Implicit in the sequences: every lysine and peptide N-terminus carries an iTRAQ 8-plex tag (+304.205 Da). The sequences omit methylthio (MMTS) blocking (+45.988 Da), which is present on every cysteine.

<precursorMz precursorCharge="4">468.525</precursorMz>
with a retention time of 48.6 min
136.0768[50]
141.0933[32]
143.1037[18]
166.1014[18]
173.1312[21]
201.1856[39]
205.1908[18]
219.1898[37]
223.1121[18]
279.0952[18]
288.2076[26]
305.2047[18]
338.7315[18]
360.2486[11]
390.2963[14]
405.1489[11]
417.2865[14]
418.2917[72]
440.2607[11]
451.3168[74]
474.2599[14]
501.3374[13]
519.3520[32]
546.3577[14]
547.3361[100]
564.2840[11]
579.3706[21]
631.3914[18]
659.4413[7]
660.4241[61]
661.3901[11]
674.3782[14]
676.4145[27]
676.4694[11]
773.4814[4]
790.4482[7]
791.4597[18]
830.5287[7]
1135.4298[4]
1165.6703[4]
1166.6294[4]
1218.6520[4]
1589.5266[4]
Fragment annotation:
ion	m/z
y1	451.3168
y2	579.3706
y4	791.4597
b1	418.2917
b2	547.3361
b3	660.4241
b5	830.5287
a1	390.2963
a2	519.3520
int(YD)	279.0952
Y immonium	136.0768
Peptide: IELLGSYDPQK
How sure: 0.99
Chemical formula: C71[13C]14H139N19[15N]2O25; Monoisotopic mass: 1870.0661 Da; Share of listed intensity explained: 49%; Neutral mass: 1870.071 Da

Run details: Taxonomy: Homo sapiens. Conditions of this sample: strain: Calu-3; material: cells. The protease here was trypsin. The measurements were made on TripleTOF 5600.